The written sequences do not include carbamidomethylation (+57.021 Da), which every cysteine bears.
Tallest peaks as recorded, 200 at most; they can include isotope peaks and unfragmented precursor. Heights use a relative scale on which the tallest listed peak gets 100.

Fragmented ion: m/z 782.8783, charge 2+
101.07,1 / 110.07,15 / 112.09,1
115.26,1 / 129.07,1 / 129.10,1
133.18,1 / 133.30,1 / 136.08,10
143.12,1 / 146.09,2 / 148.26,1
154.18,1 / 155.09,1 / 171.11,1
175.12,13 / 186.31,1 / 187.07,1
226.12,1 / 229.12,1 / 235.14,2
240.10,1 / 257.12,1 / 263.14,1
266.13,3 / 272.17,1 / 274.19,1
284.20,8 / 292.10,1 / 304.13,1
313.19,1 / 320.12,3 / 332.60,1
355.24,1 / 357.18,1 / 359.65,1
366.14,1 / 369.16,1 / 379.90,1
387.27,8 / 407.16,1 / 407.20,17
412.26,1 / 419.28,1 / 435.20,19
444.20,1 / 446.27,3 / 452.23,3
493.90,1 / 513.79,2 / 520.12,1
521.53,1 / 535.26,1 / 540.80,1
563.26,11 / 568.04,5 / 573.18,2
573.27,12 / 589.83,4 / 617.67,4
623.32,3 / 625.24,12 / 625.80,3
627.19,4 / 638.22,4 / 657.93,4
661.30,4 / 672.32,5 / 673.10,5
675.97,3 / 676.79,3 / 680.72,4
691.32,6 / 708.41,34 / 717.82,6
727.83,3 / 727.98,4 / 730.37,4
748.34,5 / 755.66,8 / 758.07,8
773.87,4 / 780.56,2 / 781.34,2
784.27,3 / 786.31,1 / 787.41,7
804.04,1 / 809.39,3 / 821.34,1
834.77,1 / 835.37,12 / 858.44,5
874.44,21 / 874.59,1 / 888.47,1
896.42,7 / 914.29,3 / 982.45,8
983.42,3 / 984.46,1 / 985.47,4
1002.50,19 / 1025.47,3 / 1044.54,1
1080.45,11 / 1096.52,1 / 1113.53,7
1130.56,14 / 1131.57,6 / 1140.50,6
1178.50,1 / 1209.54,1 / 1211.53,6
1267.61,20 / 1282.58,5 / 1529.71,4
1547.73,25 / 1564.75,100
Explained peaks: 175.12 [y(1) +R], 274.19 [y(2) +V], 387.27 [y(3) +I], 787.41 [y(7)], 874.44 [y(8) +S], 1002.50 [y(9) +Q], 1130.56 [y(10) +Q], 1267.61 [y(11) +H], 435.20 [b(4)], 563.26 [b(5) +Q], 691.32 [b(6) +Q], 835.37 [b(8) +SG], 985.47 [y(9)-NH3], 1113.53 [y(10)-NH3], 625.80 [y(11)-NH3 2+], 407.20 [a(4)], 535.26 [a(5)], 773.87 [precursor-H2O 2+], 1564.75 [precursor], 452.23 [int. SVHQ], 101.07 [immonium Q], 110.07 [immonium H], 112.09 [immonium R-NH3]
Assignment: (pyro)-QSVHQQSGNNDIVR
Match confidence: 99%
PTMs: cyclisation to pyroglutamate on the N-terminus
Molecular formula: C63H101N23O24
Calculated monoisotopic mass: 1563.7390 Da
Intensity explained: 48%
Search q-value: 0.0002
Protein's organism: Trypanosoma brucei
Precursor neutral mass: 1563.742 Da
Residues whose order the peaks leave open: Q1-V3, N9-D11

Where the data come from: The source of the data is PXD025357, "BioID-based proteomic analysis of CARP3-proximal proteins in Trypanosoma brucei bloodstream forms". The sample derives from Trypanosoma brucei. Conditions of this sample: material: cells; time: bloodstream form. Proteolysis was carried out with trypsin. The spectra were recorded on Q Exactive. Fragment peaks have been charge-reduced to 1+ wherever their charge could be determined.